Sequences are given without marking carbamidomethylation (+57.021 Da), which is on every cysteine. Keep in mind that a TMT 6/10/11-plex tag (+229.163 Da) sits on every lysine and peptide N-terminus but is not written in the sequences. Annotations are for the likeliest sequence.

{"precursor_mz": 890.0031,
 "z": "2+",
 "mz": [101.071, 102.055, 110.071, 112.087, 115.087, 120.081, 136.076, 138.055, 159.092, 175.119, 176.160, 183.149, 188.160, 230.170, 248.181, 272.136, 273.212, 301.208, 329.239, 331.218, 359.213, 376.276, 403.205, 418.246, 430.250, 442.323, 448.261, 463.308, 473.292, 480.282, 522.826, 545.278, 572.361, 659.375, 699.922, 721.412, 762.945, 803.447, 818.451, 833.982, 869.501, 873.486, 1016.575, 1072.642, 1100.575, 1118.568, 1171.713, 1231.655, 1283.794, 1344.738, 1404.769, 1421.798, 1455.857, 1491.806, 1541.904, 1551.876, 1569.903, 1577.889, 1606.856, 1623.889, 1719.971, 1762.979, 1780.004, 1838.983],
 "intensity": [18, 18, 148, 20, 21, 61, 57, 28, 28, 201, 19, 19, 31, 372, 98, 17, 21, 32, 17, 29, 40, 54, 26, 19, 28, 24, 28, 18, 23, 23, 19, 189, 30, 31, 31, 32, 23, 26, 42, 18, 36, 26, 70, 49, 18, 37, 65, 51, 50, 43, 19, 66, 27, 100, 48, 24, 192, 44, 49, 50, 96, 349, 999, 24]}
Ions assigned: [(175.119, "y1 +R"), (1016.575, "y8"), (359.213, "b1 +E"), (1118.568, "b7"), (1231.655, "b8 +I"), (1344.738, "b9 +I"), (1491.806, "b10 +F"), (418.246, "y3-NH3"), (331.218, "a1"), (102.055, "Imm-E"), (112.087, "Imm-R-NH3"), (120.081, "Imm-F"), (230.170, "whole tag")]
Interpretation: EFTRPEEIIFLR
Estimated probability: 90%
Mods: only the fixed ones | Chemical formula: C80[13C]4H132N19[15N]O22 | Calculated monoisotopic mass: 1777.9930 Da | From protein: Fibulin-1 (FBLN1, P23142) | Position in protein: 608-619 | Species: Homo sapiens | Observed mass: 1777.992 Da

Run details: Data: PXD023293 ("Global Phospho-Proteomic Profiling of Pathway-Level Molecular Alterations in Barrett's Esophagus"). organism=Homo sapiens. The sample: material: esophageal biopsy; multiplexed: Barrett's esophagus, paired adjacent normal and non-Barrett's control biopsies. Cleaved with trypsin. Recorded on Q Exactive HF-X. The software merged each recognised isotope cluster into one peak at charge 1.